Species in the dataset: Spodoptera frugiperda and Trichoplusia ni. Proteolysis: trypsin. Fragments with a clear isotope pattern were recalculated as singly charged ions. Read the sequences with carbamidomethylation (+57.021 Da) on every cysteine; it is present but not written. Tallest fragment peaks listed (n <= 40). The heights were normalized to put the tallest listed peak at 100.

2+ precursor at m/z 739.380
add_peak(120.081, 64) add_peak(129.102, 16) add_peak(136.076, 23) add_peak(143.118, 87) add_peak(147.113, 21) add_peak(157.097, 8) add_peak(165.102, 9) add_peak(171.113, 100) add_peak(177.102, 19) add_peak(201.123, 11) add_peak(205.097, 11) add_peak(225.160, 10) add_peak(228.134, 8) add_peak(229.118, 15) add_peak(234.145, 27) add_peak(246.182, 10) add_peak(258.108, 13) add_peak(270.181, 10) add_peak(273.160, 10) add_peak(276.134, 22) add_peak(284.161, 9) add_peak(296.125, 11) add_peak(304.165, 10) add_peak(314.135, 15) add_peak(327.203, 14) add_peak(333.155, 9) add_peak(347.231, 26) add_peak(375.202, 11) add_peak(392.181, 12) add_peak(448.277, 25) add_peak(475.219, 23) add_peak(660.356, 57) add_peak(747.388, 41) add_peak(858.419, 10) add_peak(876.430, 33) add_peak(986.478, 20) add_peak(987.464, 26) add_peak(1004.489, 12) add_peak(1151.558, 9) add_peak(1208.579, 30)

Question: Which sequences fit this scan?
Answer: {"AVVGFQESPDTLSK": "99%"}

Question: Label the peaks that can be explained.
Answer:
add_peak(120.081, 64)[imm. F] add_peak(129.102, 16)[y1-H2O+] add_peak(136.076, 23)[unassigned] add_peak(143.118, 87)[a2+] add_peak(147.113, 21)[y1+] add_peak(157.097, 8)[internal VG] add_peak(165.102, 9)[unassigned] add_peak(171.113, 100)[b2+] add_peak(177.102, 19)[internal GF-CO] add_peak(201.123, 11)[internal LS] add_peak(205.097, 11)[internal GF] add_peak(225.160, 10)[unassigned] add_peak(228.134, 8)[unassigned] add_peak(229.118, 15)[unassigned] add_peak(234.145, 27)[y2+] add_peak(246.182, 10)[unassigned] add_peak(258.108, 13)[internal QE] add_peak(270.181, 10)[b3+] add_peak(273.160, 10)[unassigned] add_peak(276.134, 22)[internal FQ] add_peak(284.161, 9)[unassigned] add_peak(296.125, 11)[internal ESP-H2O] add_peak(304.165, 10)[internal VGF] add_peak(314.135, 15)[internal ESP] add_peak(327.203, 14)[b4+] add_peak(333.155, 9)[internal GFQ] add_peak(347.231, 26)[y3+] add_peak(375.202, 11)[unassigned] add_peak(392.181, 12)[unassigned] add_peak(448.277, 25)[y4+] add_peak(475.219, 23)[unassigned] add_peak(660.356, 57)[y6+] add_peak(747.388, 41)[y7+] add_peak(858.419, 10)[y8-H2O+] add_peak(876.430, 33)[y8+] add_peak(986.478, 20)[y9-H2O+] add_peak(987.464, 26)[y9-NH3+] add_peak(1004.489, 12)[y9+] add_peak(1151.558, 9)[y10+] add_peak(1208.579, 30)[y11+]